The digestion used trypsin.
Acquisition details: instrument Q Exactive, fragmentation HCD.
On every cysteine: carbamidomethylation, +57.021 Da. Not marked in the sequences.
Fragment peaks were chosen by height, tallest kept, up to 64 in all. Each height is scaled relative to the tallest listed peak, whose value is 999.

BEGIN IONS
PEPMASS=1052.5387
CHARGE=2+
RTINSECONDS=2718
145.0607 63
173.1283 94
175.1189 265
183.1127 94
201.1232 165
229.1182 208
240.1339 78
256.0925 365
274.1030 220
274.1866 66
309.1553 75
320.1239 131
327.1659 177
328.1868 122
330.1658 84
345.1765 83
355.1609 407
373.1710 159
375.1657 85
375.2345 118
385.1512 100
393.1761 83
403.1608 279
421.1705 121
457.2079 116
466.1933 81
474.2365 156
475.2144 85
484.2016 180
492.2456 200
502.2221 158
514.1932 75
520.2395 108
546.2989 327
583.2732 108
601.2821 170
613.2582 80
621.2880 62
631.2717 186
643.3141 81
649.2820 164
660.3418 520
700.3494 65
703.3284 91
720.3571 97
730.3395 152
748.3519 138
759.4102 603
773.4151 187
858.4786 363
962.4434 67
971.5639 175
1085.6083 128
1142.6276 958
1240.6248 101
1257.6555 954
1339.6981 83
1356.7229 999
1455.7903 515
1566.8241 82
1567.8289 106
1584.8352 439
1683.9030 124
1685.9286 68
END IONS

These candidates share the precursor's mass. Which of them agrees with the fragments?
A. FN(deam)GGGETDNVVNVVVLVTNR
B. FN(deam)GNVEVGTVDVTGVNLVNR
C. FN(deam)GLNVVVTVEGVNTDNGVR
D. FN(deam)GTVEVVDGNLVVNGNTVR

D.

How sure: secure
Annotated peaks:
173.1283,internal TV-CO
175.1189,y1
183.1127,internal TV-H2O
201.1232,internal TV
229.1182,internal VE
256.0925,internal N(deam)GT-H2O
274.1030,internal N(deam)GT
274.1866,y2
320.1239,b3
328.1868,internal VEV
330.1658,internal TVE
373.1710,internal N(deam)GTV
375.2345,y3
393.1761,a4
403.1608,b4-H2O
421.1705,b4
492.2456,a5
520.2395,b5
546.2989,y5
621.2880,a6
631.2717,b6-H2O
643.3141,y6-NH3
649.2820,b6
660.3418,y6
720.3571,a7
730.3395,b7-H2O
748.3519,b7
759.4102,y7
858.4786,y8
962.4434,b9
971.5639,y9
1085.6083,y10
1142.6276,y11
1240.6248,y12-NH3
1257.6555,y12
1339.6981,y13-NH3
1356.7229,y13
1455.7903,y14
1566.8241,y15-H2O
1567.8289,y15-H2O iso1
1584.8352,y15
1683.9030,y16